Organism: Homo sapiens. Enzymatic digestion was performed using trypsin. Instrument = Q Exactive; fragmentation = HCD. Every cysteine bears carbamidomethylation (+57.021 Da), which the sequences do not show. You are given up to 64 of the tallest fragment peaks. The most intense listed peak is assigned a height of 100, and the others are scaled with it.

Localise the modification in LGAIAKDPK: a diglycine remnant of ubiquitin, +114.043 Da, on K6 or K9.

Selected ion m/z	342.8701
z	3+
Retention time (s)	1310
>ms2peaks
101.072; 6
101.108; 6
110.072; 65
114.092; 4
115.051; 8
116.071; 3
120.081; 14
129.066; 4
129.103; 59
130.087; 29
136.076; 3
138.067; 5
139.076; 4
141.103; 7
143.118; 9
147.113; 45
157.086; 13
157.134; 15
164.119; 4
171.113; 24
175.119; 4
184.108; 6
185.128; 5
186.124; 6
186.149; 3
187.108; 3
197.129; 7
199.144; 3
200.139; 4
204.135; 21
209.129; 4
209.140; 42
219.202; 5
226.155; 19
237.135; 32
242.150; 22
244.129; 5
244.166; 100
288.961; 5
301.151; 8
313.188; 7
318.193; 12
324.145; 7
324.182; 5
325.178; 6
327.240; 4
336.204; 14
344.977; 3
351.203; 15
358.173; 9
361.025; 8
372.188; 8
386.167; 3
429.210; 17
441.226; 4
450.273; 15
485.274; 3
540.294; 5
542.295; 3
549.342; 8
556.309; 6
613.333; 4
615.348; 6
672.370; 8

LGAIAK[GG]DPK, modified at K6. Checked against y1 at 147.113 and y2 at 244.166: K6 fits, no fit for K9.

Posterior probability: 99%
Peak labels: {"imm K": 101.11, "y1-H2O": 129.10, "y1-NH3": 130.09, "a2": 143.12, "y1": 147.11, "b2": 171.11, "y2-H2O": 226.16, "b3": 242.15, "y2": 244.17, "int. GAIA": 313.19, "int. AK[GG]D": 429.21, "int. IAK[GG]D": 542.30, "y5": 672.37}